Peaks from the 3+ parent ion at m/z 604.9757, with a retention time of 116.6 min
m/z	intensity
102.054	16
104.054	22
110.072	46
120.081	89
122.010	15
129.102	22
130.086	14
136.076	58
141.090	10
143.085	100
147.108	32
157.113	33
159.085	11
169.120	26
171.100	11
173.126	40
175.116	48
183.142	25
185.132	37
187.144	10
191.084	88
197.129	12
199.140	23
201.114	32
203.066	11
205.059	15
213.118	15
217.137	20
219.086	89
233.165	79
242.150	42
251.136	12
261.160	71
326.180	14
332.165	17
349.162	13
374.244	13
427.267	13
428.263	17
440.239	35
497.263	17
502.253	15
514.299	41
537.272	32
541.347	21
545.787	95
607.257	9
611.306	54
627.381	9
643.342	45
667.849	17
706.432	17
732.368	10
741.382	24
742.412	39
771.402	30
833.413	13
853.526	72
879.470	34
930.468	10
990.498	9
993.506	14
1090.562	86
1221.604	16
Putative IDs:
1. SMIFIMPNHVEPLER, probability 99%
PTMs: none
Molecular formula: C81H129N21O22S2
Matched intensity: 52%
Backbone bonds with an ion: 10 of 14
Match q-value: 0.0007
Source protein: Serpin H1 (SERPINH1, P13731)
Species: Gallus gallus
Measured neutral mass: 1811.905 Da
Residues the ladder does not order: S1-I3, P12-E14
Labelled peaks: immonium E 102.05; immonium M 104.05; immonium H 110.07; immonium F 120.08; y(1) 175.12; a(2) 191.08; IF-CO internal 233.17; IF internal 261.16; b(3) 332.17; PNH internal 349.16; IFI internal 374.24; y(7)^2 440.24; y(8)^2 497.26; y(4) 514.30; y(9)-NH3^2 537.27; y(9)^2 545.79; y(10)^2 611.31; y(5) 643.34; y(11)^2 667.85; y(12)^2 741.38; y(6) 742.41; y(7) 879.47; y(8) 993.51; y(9) 1090.56; y(10) 1221.60

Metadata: Species sampled: Gallus gallus. Spleen homogenized in SDS buffer, FASP digestion with trypsin/LysC after TCEP reduction and MMTS alkylation; nanoAcquity UPLC RP-18 160 min gradient, Q Exactive, data-dependent top-12 MS/MS, label-free quantification. Recorded for this sample: strain: specific-pathogen-free White Leghorn; material: spleen; time: 4 days post-infection. Enzyme used for proteolysis: trypsin. The mass spectrometer used for acquisition was Q Exactive.